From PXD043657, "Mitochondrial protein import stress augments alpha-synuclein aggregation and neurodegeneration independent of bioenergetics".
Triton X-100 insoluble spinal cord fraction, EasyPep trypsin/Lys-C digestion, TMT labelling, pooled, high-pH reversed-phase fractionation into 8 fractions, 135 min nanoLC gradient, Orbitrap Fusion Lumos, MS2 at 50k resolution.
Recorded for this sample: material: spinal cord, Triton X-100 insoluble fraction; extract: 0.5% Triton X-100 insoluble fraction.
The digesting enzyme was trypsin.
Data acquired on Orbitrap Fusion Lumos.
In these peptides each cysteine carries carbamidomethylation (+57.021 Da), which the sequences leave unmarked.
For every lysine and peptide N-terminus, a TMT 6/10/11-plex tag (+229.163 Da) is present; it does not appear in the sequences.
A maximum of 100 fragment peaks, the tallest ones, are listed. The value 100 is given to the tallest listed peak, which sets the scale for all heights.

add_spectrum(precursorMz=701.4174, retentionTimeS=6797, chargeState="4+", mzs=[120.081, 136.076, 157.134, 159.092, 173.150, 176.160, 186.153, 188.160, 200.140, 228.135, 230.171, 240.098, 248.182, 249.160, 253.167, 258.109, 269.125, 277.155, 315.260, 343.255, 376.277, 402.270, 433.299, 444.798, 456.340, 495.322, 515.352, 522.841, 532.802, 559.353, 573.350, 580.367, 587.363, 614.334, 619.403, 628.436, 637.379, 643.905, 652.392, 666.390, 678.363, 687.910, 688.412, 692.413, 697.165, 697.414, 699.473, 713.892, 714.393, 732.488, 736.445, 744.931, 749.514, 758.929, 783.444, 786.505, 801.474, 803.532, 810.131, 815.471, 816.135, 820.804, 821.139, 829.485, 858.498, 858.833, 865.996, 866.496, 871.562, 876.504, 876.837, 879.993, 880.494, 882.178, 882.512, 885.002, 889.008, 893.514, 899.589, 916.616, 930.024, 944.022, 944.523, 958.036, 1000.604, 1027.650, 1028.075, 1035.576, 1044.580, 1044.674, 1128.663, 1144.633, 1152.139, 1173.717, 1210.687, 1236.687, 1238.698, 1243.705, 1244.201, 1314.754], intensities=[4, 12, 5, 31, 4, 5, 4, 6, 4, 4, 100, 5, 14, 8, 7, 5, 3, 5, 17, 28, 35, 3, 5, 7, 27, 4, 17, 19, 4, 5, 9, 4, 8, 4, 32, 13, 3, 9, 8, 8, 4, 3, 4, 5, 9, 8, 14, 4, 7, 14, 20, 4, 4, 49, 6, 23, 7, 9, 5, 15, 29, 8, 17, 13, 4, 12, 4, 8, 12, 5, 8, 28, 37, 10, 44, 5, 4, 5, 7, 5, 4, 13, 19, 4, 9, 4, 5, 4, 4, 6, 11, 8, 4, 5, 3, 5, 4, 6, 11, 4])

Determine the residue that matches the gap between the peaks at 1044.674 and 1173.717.
The residue mass of glutamate (E) is 129.043, which matches the gap of 129.043.

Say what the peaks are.
- 136.08: imm Y
- 159.09: imm W
- 200.14: int. NL-CO
- 228.14: int. NL
- 230.17: whole tag
- 240.10: int. EQ-H2O
- 249.16: int. IY-CO
- 258.11: int. EQ
- 277.16: int. IY
- 315.26: a1+
- 343.26: b1+
- 376.28: y1+
- 402.27: y5++
- 444.80: b5++
- 456.34: b2+
- 515.35: y2-NH3+
- 522.84: y7++
- 573.35: b7++
- 587.36: y8++
- 619.40: b3+
- 628.44: y3-NH3+
- 643.91: y9++
- 666.39: b8++
- 692.41: y10-NH3++
- 697.17: prec-NH3++++
- 697.41: prec-NH3++++ M+1
- 699.47: y4-NH3+
- 732.49: b4+
- 736.45: y11++
- 758.93: b10++
- 786.51: y5-NH3+
- 803.53: y5+
- 815.47: b11++
- 820.80: y18+++
- 821.14: y18+++ M+1
- 829.49: y12++
- 871.56: b5-NH3+
- 879.99: b12++
- 880.49: b12++ M+1
- 885.00: y13-NH3++
- 893.51: y13++
- 899.59: y6-NH3+
- 916.62: y6+
- 944.02: b13++
- 944.52: b13++ M+1
- 958.04: y14++
- 1000.60: b6-NH3+
- 1027.65: y7-NH3+
- 1035.58: b15-NH3++
- 1044.67: y7+
- 1128.66: b7-NH3+
- 1173.72: y8+
- 1314.75: b8-NH3+

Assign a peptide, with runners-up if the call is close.
- IIYIREQWANLEQLSAIRK 0.99

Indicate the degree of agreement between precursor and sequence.
Referenced to the computed m/z of 701.4153, the error is +3.0 ppm.